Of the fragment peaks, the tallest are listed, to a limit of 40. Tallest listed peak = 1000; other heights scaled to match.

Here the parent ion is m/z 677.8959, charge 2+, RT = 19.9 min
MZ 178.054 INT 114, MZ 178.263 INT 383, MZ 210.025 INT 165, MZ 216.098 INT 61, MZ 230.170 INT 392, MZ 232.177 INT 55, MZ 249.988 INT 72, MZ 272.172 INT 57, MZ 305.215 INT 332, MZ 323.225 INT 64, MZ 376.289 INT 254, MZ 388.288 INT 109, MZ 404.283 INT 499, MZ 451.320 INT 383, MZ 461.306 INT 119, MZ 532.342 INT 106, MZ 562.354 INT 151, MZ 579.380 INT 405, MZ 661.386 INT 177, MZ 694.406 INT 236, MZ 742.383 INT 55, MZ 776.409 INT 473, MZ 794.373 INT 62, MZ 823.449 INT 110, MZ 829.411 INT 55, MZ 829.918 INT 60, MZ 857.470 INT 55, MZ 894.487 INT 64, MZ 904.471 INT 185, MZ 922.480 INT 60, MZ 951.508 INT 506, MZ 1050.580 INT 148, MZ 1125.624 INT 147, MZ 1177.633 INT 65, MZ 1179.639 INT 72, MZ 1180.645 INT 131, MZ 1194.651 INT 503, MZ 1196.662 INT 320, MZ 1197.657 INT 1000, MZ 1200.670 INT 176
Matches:
1. [+304.2071]-VGAEDQK[+304.2071] [99%]
PTMs: a TMTpro tag on the N-terminus and a TMTpro tag on K7 | Precursor mass error: +1.7 ppm | Explained intensity: 48% | Backbone bonds with an ion: 6 of 6 | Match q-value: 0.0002 | Protein match: Diphthine methyl ester synthase (Dph5, Q9CWQ0) | Position in protein: 225-231 | Neutral mass: 1353.777 Da
Explained peaks: 305.215 = tag ion | 376.289 = a1 | 404.283 = b1 | 451.320 = y1 | 461.306 = b2 | 532.342 = b3 | 562.354 = y2-17 | 579.380 = y2 | 661.386 = b4 | 694.406 = y3 | 776.409 = b5 | 823.449 = y4 | 894.487 = y5 | 904.471 = b6 | 951.508 = y6

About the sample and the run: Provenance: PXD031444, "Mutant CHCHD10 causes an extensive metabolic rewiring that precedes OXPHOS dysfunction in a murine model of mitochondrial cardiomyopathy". The origin of the sample is Mus musculus. Sample conditions: material: heart. The peptides come from proteins digested with trypsin. Fragmentation: HCD; instrument: Orbitrap Fusion Lumos.